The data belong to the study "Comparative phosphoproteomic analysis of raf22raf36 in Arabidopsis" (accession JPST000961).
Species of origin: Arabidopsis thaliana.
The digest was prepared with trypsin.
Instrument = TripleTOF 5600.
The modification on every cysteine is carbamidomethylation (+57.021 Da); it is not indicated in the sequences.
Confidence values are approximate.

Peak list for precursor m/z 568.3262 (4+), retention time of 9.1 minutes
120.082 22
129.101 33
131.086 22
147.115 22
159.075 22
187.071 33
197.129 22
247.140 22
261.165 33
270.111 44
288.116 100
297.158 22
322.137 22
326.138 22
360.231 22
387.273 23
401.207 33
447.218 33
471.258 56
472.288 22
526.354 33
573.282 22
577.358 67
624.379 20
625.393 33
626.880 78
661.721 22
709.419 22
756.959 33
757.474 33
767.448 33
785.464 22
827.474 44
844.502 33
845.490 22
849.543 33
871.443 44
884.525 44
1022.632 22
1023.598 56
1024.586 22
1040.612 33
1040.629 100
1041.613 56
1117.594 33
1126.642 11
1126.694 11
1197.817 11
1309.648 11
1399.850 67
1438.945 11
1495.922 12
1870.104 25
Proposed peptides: {"TGEIGDGKIFVLPVSDVIRVR": 0.99}
Modifications: none
Precursor mass error: -1.6 ppm
Explained intensity: 67%
Bonds covered: 12 of 20
Residues whose order the peaks leave open: T1-G2, G5-D6, G7-K8, D16-R21
Assignments: 120.082 immonium F; 131.086 a2; 159.075 b2; 187.071 int GE; 197.129 int PV; 261.165 int IF; 270.111 b3-H2O; 288.116 b3; 360.231 int IFV; 401.207 b4; 472.288 y8^2; 526.354 y4-NH3; 577.358 y10^2; 625.393 y5-NH3; 626.880 y11^2; 661.721 y18^3; 756.959 y13^2; 757.474 y6; 827.474 y7-NH3; 844.502 y7; 849.543 y15^2; 871.443 b9; 1022.632 y9-H2O; 1023.598 y9-NH3; 1024.586 y9-NH3 13C; 1040.629 y9; 1117.594 b11; 1399.850 y12; 1495.922 y13-NH3; 1870.104 y17